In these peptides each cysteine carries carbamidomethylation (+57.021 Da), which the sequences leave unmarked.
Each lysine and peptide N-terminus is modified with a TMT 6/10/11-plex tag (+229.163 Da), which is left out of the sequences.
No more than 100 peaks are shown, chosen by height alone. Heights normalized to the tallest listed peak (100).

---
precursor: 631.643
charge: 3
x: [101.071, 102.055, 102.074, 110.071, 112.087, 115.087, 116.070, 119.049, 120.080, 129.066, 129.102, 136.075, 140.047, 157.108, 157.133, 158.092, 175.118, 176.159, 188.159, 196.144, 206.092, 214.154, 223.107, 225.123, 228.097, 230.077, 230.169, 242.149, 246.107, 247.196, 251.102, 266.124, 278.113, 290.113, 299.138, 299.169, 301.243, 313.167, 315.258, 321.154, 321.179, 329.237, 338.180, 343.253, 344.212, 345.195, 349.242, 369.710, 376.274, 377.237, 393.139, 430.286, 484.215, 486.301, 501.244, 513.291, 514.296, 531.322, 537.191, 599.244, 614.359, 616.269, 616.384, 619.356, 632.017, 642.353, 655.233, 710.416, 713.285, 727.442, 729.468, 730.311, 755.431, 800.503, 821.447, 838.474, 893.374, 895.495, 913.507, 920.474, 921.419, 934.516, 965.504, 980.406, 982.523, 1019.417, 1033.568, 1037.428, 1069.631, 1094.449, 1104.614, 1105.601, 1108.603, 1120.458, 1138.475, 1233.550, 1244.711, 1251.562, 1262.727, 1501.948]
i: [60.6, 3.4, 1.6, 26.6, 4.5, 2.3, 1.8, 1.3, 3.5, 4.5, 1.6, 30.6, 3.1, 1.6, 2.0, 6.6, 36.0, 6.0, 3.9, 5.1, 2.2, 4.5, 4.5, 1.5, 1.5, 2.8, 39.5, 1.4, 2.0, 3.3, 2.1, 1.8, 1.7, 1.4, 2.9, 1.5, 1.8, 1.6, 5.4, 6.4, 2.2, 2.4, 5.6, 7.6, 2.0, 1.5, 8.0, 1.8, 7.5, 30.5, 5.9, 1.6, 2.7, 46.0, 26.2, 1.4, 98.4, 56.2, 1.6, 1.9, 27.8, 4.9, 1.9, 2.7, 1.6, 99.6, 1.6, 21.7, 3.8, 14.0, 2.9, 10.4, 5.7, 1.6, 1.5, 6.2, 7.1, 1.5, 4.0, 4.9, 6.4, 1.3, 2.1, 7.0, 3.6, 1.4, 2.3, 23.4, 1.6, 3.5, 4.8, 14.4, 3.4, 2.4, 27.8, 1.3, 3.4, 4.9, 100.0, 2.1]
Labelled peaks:
ion	m/z
b3	642.353
b2	514.296
imm Q	101.071
a2	486.301
tag ion	230.169
y1	175.118
imm Y	136.075
b1	377.237
a3	614.359
y9	1138.475
imm H	110.071
y3	501.244
y8	1037.428
a4	727.442
y5	730.311
a1	349.242
y6	893.374
y7	980.406
y1-NH3	158.092
y2-NH3	321.154
b5-H2O	838.474
int. YND	393.139
b4	755.431
y2	338.180
y4	616.269
y10	1251.562
int. SY-CO	223.107
int. QI-CO	214.154
imm R-NH3	112.087
b6	913.507
y5-NH3	713.285
b7-H2O	982.523
imm F	120.080
int. ND	230.077
y3-NH3	484.215
y9-H2O	1120.458
int. SY	251.102
int. TGS	246.107
y4-NH3	599.244
int. HQ	266.124
b4-NH3++	369.710
int. YN	278.113
y1-H2O	157.108
b3-NH3++	313.167
imm Q 13C	102.074
int. TGS-H2O	228.097
b6-H2O	895.495
int. QI	242.149
y8-H2O	1019.417
y10-H2O	1233.550
Hits:
- FHQITGSYNDYYR (confidence 0.99)
Mods: only the fixed ones | Formula: C84[13C]4H122N21[15N]O25 | Taxon: Nematostella vectensis | Neutral mass: 1891.907 Da | Stretches of unproven order: none

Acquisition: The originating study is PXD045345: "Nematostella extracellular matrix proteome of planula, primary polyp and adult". Biological source: Nematostella vectensis. The protease used was trypsin. The instrument was Q Exactive.